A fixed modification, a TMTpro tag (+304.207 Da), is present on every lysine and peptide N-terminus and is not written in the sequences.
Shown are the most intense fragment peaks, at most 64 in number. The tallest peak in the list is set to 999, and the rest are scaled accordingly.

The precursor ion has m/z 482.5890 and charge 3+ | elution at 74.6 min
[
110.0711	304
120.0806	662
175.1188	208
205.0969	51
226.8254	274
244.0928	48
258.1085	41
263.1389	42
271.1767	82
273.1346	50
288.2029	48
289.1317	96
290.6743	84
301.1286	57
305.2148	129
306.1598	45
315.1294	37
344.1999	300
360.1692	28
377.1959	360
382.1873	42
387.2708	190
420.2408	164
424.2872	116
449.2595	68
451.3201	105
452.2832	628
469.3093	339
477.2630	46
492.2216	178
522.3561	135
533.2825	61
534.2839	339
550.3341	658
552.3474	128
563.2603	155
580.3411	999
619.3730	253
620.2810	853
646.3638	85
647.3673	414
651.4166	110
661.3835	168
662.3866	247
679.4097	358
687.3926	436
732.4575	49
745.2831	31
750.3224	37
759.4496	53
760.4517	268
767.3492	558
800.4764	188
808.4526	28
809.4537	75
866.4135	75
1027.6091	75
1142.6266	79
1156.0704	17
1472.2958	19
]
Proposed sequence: FQVFGADAMR (confidence 0.99)
PTMs: only the fixed ones | Chemical formula: C59[13C]7H101N15[15N]2O17S | Calculated mass: 1444.7458 Da | Error: -0.4 ppm | Explained intensity: 53% | Cleavages seen: 9 of 9 | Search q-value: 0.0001 | Observed mass: 1444.745 Da | Stretches of unproven order: none
Identified fragments:
[
110.0711	304 <n/a>
120.0806	662 <F immonium>
175.1188	208 <y_1>
205.0969	51 <int FG>
226.8254	274 <n/a>
244.0928	48 <int GAD>
258.1085	41 <int ADA>
263.1389	42 <n/a>
271.1767	82 <n/a>
273.1346	50 <n/a>
288.2029	48 <n/a>
289.1317	96 <y_2-NH3>
290.6743	84 <n/a>
301.1286	57 <n/a>
305.2148	129 <intact tag>
306.1598	45 <y_2>
315.1294	37 <int GADA>
344.1999	300 <n/a>
360.1692	28 <y_3-NH3>
377.1959	360 <y_3>
382.1873	42 <n/a>
387.2708	190 <n/a>
420.2408	164 <n/a>
424.2872	116 <a_1>
449.2595	68 <n/a>
451.3201	105 <n/a>
452.2832	628 <b_1>
469.3093	339 <n/a>
477.2630	46 <n/a>
492.2216	178 <y_4>
522.3561	135 <n/a>
533.2825	61 <n/a>
534.2839	339 <n/a>
550.3341	658 <n/a>
552.3474	128 <a_2>
563.2603	155 <y_5>
580.3411	999 <b_2>
619.3730	253 <n/a>
620.2810	853 <y_6>
646.3638	85 <n/a>
647.3673	414 <n/a>
651.4166	110 <a_3>
661.3835	168 <n/a>
662.3866	247 <b_3-NH3>
679.4097	358 <b_3>
687.3926	436 <n/a>
732.4575	49 <n/a>
745.2831	31 <n/a>
750.3224	37 <y_7-NH3>
759.4496	53 <n/a>
760.4517	268 <n/a>
767.3492	558 <y_7>
800.4764	188 <n/a>
808.4526	28 <n/a>
809.4537	75 <b_4-NH3>
866.4135	75 <y_8>
1027.6091	75 <n/a>
1142.6266	79 <n/a>
1156.0704	17 <n/a>
1472.2958	19 <n/a>
]

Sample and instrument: Protease: trypsin. The data come from Orbitrap Fusion Lumos.